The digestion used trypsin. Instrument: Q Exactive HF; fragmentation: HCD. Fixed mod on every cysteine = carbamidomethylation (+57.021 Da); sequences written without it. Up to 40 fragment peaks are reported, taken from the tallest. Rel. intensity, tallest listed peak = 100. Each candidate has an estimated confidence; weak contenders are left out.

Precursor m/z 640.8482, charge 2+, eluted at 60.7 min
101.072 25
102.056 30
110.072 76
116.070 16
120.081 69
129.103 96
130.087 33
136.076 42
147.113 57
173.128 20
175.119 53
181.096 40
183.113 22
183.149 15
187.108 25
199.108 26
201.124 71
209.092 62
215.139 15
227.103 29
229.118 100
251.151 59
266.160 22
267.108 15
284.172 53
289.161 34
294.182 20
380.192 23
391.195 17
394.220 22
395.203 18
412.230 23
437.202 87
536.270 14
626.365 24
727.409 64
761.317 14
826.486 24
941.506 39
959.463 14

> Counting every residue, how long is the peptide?
11 residues in total.

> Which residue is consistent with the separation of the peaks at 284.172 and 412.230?
The interval measures 128.058 and matches glutamine (Q), residue mass 128.059.

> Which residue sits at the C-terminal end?
Lysine, symbol K.

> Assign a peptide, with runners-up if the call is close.
EPIDVTTIQHK
Est. probability: 99%

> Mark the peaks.
101.07 is immonium Q | 102.06 is a_1 | 110.07 is immonium H | 129.10 is y_1-H2O | 130.09 is y_1-NH3 | 147.11 is y_1 | 173.13 is int. VT-CO | 183.11 is int. VT-H2O | 199.11 is a_2 | 201.12 is int. VT | 209.09 is b_2-H2O | 215.14 is int. TI | 227.10 is b_2 | 229.12 is int. ID | 266.16 is y_2-H2O | 284.17 is y_2 | 394.22 is y_3-H2O | 395.20 is y_3-NH3 | 412.23 is y_3 | 437.20 is b_4-H2O | 536.27 is b_5-H2O | 626.37 is y_5 | 727.41 is y_6 | 826.49 is y_7 | 941.51 is y_8

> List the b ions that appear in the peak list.
b2.

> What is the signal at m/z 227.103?
You are looking at b_2 at m/z 227.103, which corresponds to the first 2 residues (EP), charge 1+.

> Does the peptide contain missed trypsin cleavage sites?
Count: 0.